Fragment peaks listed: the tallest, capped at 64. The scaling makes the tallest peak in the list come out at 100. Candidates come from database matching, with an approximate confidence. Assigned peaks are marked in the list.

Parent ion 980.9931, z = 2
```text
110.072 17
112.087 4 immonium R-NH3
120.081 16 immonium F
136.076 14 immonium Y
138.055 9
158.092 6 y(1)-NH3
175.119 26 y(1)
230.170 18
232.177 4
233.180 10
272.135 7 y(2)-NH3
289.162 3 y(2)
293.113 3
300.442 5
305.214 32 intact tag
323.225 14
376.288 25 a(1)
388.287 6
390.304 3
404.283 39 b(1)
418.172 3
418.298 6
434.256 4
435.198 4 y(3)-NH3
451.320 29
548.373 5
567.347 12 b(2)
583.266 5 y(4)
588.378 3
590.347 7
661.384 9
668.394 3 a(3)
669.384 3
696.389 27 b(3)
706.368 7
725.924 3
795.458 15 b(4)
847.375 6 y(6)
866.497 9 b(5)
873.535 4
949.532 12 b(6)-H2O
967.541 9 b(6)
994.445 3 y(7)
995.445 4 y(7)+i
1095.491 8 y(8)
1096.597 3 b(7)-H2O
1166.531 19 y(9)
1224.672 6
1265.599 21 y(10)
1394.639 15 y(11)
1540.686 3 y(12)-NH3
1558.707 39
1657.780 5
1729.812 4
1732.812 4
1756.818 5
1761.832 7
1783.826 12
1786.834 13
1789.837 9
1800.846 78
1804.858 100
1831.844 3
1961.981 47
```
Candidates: {"(tmtpro)-VYEVATFYTMYNR": "99%"}
Mods: a TMTpro tag on the N-terminus; Theoretical neutral mass: 1959.9725 Da; Explained intensity: 41%; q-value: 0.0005; Protein match: NADH dehydrogenase [ubiquinone] flavoprotein 2, mitochondrial (NDUFV2, P19404); Order not shown by the fragments: Y8-T9, M10-Y11

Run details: The sample under study is from Homo sapiens. The peptides result from digestion with trypsin. Mass spectrometer: Q Exactive HF-X. Charge deconvolution was applied to those fragments whose charge was readable.